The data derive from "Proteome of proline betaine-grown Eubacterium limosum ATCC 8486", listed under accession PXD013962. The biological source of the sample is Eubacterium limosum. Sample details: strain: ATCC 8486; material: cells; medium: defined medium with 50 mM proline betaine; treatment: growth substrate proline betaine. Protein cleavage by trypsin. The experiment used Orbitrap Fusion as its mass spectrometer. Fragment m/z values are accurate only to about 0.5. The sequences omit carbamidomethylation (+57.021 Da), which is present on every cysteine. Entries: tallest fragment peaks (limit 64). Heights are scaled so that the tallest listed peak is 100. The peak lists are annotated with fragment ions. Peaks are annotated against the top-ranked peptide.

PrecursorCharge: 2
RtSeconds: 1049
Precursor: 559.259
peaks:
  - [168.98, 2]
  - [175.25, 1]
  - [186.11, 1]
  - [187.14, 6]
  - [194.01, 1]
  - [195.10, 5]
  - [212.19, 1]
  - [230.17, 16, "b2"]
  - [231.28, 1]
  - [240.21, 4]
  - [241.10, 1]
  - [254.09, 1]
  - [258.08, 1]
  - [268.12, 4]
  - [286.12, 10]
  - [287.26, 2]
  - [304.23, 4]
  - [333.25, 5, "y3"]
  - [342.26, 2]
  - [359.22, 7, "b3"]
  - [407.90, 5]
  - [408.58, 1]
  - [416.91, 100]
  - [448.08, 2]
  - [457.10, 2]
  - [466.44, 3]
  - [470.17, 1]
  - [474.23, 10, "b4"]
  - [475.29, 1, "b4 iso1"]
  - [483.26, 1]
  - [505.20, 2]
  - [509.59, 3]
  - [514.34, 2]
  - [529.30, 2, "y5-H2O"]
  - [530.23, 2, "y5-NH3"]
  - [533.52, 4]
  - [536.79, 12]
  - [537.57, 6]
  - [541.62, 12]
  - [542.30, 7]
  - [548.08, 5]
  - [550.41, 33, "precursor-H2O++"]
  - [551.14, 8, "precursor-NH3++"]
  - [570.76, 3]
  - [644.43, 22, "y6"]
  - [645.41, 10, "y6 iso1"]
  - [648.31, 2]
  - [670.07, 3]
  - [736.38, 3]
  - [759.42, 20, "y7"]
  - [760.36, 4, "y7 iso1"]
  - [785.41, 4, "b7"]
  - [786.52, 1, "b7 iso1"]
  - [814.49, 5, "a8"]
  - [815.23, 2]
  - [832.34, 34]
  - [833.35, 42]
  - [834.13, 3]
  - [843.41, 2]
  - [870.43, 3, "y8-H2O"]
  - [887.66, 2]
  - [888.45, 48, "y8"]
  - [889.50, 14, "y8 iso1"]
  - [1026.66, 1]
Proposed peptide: TQEDPVDGTR
Confidence in the match: 99%
Also possible: nothing close
Formula: C44H72N14O20; Matched intensity: 41%; Backbone bonds with an ion: 4 of 9; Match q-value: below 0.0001; Source protein: Probable dual-specificity RNA methyltransferase RlmN (rlmN, A0AAC9QUB1); Position in protein: 69-78; Species: Eubacterium limosum